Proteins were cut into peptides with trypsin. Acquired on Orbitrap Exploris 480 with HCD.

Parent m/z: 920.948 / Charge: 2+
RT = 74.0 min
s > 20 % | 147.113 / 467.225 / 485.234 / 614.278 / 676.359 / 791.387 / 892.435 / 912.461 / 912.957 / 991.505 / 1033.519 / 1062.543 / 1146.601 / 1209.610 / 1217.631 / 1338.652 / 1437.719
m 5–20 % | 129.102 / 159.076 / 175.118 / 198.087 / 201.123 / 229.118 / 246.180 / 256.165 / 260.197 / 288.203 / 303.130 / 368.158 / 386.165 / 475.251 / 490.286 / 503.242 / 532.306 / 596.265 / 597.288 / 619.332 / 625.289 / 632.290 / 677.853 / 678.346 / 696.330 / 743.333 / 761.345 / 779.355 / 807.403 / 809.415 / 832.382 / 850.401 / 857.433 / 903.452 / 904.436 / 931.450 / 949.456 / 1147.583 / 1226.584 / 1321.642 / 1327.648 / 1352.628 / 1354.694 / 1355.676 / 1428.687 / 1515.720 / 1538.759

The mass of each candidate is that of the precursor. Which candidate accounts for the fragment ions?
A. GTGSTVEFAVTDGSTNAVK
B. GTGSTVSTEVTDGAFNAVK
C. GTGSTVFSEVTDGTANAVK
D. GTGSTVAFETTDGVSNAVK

A, sequence GTGSTVEFAVTDGSTNAVK. b and y ions matched to peaks: 20 for A, 9 for B, 9 for C and 11 for D.

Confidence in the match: almost certain
Fragment assignments: 129.102 -> y1-H2O, 147.113 -> y1, 159.076 -> b2, 198.087 -> b3-H2O, 201.123 -> int TV, 229.118 -> int VE, 246.180 -> y2, 303.130 -> b4, 386.165 -> b5-H2O, 475.251 -> a6, 485.234 -> b6-H2O, 503.242 -> b6, 532.306 -> y5, 614.278 -> b7-H2O, 619.332 -> y6, 632.290 -> b7, 676.359 -> y7, 761.345 -> b8-H2O, 779.355 -> b8, 791.387 -> y8, 832.382 -> b9-H2O, 850.401 -> b9, 892.435 -> y9, 931.450 -> b10-H2O, 949.456 -> b10, 991.505 -> y10, 1062.543 -> y11, 1209.610 -> y12, 1338.652 -> y13, 1437.719 -> y14, 1538.759 -> y15